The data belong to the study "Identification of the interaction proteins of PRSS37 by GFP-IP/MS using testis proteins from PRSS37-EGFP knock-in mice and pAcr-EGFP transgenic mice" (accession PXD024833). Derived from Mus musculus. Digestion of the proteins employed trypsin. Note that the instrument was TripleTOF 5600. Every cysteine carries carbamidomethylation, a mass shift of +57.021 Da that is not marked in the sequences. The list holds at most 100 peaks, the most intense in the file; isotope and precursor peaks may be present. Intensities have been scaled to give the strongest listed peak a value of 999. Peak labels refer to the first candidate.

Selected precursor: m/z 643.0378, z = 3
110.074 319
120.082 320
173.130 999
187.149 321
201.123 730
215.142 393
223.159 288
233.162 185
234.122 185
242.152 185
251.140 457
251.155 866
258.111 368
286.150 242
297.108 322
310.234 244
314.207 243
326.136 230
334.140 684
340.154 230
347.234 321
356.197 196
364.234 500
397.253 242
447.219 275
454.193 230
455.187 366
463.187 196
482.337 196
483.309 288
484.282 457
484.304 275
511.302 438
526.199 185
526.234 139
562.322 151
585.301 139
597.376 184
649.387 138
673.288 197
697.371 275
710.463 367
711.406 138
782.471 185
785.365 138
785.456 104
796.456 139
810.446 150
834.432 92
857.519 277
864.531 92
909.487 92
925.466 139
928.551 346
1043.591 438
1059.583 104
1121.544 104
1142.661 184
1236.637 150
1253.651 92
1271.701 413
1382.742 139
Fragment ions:
347.234,y(3)
484.282,y(4)
597.376,y(5)
710.463,y(6)
857.519,y(7)
928.551,y(8)
1043.591,y(9)
1142.661,y(10)
1271.701,y(11)
201.123,b(2)
314.207,b(3)
785.456,b(7)
1382.742,y(12)-NH3
173.130,a(2)
334.140,int DAF
364.234,int LLH
511.302,int FLLH
110.074,H immonium
120.082,F immonium
Leading candidate: SLLTIQEVDAFLLHLSK
Estimated confidence: very strong
Mods: none | Elemental formula: C89H147N21O26 | Monoisotopic mass: 1926.0826 Da | Error: +4.6 ppm | Matched intensity: 44% | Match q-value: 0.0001 | Protein: DNA ligase 3 (Lig3, P97386) | Residues: 375-391 | Observed mass: 1926.092 Da